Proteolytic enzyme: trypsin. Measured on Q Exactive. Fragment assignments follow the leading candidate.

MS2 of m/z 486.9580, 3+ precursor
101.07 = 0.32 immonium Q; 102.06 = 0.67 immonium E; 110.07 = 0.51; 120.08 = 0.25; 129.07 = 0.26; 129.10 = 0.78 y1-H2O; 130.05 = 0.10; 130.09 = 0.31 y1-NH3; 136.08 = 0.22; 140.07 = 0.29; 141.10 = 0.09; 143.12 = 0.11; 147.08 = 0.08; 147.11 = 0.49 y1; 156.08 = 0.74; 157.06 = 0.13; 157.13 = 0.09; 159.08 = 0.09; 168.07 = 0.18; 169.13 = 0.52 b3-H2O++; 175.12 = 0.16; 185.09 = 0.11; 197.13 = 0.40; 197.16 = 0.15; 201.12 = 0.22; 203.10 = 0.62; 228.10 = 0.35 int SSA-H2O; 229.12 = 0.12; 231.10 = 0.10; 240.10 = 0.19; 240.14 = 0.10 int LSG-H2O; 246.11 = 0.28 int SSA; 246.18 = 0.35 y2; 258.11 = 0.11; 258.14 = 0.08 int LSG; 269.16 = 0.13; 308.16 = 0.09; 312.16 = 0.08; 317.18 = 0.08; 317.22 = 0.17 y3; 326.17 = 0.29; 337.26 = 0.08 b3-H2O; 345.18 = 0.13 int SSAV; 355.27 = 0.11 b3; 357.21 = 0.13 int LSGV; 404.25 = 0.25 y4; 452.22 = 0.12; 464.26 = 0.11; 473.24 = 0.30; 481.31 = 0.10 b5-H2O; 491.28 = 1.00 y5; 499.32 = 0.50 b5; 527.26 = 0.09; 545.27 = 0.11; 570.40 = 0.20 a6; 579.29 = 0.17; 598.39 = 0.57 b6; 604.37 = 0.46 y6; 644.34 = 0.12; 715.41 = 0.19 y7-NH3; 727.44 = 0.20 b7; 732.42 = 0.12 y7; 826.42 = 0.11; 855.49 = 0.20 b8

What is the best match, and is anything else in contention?
KLLSGVEQISSAVK
Confidence in the match: 0.99
Close rivals: none close